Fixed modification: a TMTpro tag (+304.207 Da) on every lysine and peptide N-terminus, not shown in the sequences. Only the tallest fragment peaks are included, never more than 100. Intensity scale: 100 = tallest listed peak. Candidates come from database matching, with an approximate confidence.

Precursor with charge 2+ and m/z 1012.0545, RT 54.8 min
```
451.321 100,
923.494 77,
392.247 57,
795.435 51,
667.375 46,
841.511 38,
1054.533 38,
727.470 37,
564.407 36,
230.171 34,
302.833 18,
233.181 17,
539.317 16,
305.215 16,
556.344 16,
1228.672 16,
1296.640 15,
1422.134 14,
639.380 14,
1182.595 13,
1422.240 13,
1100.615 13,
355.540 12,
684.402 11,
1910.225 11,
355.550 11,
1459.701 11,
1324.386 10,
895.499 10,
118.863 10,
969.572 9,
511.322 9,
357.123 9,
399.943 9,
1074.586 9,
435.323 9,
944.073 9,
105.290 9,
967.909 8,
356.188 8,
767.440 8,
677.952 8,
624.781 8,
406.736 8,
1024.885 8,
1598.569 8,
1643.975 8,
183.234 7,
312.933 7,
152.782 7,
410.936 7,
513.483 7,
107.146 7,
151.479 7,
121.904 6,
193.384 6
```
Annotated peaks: 451.321 y1 +K, 564.407 y2 +L, 727.470 y3 +Y, 841.511 y4 +N, 969.572 y5 +Q, 1100.615 y6 +M, 1228.672 y7 +Q, 392.247 b1 +S, 539.317 b2 +F, 667.375 b3 +Q, 795.435 b4 +Q, 923.494 b5 +Q, 1054.533 b6 +M, 1182.595 b7 +Q, 1296.640 b8 +N, 1459.701 b9 +Y, 511.322 a2, 639.380 a3, 767.440 a4, 895.499 a5, 305.215 cleaved tag
Sequence: SFQQQMQNYLK [99%]
Molecular formula: C78[13C]14H145N19[15N]4O25S; Monoisotopic mass: 2022.0854 Da; Mass error: +4.5 ppm; Explained intensity: 64%; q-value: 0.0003; Precursor neutral mass: 2022.094 Da

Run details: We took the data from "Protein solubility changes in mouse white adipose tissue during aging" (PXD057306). The biological material was derived from Mus musculus. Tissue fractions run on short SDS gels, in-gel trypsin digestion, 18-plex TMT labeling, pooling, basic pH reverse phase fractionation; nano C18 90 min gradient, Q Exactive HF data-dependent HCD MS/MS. Sample conditions: run type: fraction series; material: white adipose tissue; fraction: basic pH reverse phase fraction 40. Enzyme used for proteolysis: trypsin. Measured on Q Exactive HF (HCD).